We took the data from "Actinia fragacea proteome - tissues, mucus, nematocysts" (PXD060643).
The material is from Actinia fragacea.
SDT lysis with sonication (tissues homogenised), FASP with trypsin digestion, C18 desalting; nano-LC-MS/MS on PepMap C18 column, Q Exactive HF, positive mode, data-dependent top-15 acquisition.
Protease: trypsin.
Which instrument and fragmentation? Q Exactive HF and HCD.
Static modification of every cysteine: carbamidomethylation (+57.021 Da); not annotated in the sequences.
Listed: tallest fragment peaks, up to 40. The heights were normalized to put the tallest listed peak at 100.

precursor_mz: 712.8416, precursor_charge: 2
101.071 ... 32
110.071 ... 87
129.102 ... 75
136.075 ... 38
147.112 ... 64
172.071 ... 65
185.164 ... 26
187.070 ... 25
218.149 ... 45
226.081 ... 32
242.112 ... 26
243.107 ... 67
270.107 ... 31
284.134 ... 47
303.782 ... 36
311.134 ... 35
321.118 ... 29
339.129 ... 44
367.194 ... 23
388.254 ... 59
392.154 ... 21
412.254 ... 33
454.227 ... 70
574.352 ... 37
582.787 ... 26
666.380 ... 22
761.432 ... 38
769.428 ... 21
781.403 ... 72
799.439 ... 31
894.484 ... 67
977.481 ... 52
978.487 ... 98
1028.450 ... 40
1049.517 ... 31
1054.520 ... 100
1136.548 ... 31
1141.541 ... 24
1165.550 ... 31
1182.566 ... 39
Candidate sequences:
* NGAQCIDLVSGYK (confidence 0.99)
Chemical formula: C60H97N17O21S; Theoretical neutral mass: 1423.6766 Da; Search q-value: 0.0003; Observed mass: 1423.669 Da; Order not fixed by the main ion series: N1-G2, L8-V9, G11-Y12
Annotated peaks: imm(Q) 101.071; y1-H2O+ 129.102; imm(Y) 136.075; y1+ 147.112; b2+ 172.071; b3-NH3+ 226.081; b3+ 243.107; y3+ 367.194; y4+ 454.227; y10-H2O++ 582.787; y6+ 666.380; y7+ 781.403; y8+ 894.484; y9+ 1054.520; y10-NH3+ 1165.550; y10+ 1182.566